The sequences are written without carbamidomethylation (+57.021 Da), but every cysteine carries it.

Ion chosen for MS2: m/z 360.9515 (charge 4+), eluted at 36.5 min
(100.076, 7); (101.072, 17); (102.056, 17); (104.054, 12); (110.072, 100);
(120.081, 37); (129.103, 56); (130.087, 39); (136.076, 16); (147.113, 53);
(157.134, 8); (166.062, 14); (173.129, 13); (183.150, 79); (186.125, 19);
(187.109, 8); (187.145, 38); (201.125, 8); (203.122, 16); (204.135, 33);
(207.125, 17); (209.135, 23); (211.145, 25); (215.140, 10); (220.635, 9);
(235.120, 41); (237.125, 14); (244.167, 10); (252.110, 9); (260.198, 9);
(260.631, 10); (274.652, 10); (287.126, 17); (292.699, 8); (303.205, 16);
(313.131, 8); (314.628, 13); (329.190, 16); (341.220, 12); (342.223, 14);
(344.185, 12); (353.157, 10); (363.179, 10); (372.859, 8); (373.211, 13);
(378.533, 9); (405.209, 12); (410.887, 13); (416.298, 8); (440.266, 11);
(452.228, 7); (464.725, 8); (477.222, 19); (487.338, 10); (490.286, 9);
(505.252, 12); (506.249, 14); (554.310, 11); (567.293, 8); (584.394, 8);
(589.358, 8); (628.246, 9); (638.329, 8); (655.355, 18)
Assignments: y1 (147.113), y2 (204.135), y3 (303.205), y4 (440.266), y4^2 (220.635), y5 (554.310), y6 (655.355), y10^2 (567.293), y10^3 (378.533), y11^3 (410.887), b2 (211.145), b6^2 (344.185), y1-18 (129.103), y1-17 (130.087), y2-18 (186.125), y2-17 (187.109), y6-17 (638.329), a2 (183.150), internal-TNH (353.157), internal-PHQ (363.179), internal-VTNH (452.228), internal-PHQN (477.222), Q immonium (101.072), H immonium (110.072)
Best candidate: PLPHQNVTNHVGK (prob. 0.99)
Calculated mass: 1439.7633 Da | Mass error: +9.4 ppm | Backbone bonds with an ion: 9 of 12 | From protein: Wings apart-like protein homolog (WAPL, Q7Z5K2)

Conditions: Species of origin: Homo sapiens. Sample details: method: Q Exactive, LC-MS/MS. The proteins were cleaved with trypsin. Dissociation method: HCD.